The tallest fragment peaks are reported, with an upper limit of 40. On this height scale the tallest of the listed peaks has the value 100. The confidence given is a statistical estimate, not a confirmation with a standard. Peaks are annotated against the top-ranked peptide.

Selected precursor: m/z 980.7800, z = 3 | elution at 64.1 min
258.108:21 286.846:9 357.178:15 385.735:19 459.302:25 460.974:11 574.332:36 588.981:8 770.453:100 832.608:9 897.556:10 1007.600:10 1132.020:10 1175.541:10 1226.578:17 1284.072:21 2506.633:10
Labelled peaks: 770.453 = y7; 574.332 = y5; 459.302 = y4; 258.108 = b3-18; 385.735 = y7^2+; 357.178 = b4-18; 1132.020 = y21^2+; 1175.541 = y22^2+
Candidate: STSVDTSSNQSSEDNSENSTIPVN(deam)GVRK
Confidence: tentative, 60%

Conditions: The origin of the sample is Staphylococcus aureus. Digestion of the proteins employed trypsin.